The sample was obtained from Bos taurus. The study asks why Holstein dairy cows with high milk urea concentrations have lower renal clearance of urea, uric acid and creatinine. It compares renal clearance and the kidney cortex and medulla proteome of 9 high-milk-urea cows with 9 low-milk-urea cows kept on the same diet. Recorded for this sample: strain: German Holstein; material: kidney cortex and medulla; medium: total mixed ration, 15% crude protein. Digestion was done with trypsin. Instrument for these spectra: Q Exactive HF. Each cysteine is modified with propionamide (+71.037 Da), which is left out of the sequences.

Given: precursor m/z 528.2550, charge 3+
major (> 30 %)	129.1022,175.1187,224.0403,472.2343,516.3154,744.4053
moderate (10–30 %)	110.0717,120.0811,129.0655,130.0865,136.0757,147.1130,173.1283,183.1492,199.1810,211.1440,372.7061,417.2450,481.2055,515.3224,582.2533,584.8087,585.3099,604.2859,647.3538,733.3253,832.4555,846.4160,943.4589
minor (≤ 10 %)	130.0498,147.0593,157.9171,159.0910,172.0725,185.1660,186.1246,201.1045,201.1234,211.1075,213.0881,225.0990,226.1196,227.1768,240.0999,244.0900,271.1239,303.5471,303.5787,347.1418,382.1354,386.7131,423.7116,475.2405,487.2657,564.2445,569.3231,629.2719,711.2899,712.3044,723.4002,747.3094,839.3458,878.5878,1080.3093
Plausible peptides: {"N[Deamidated]HEVTEQPMVLER": "98%"}
PTMs: deamidation on N1; Elemental formula: C66H107N19O24S; Theoretical neutral mass: 1581.7457 Da; Explained intensity: 28%; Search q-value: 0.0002; From protein: Sulfatase N-terminal domain-containing protein (LOC516494, A0ABI0NMJ8); Location: 261-273; Taxon: Bos taurus; Residues whose order the peaks leave open: N1-E3, L11-E12
Interpreted peaks: 175.1187 y1, 417.2450 y3, 516.3154 y4, 647.3538 y5, 744.4053 y6, 372.7061 y6++, 382.1354 b3, 481.2055 b4, 582.2533 b5, 711.2899 b6, 839.3458 b7, 564.2445 b5-H2O, 347.1418 b6-H2O++, 225.0990 a2, 110.0717 immonium H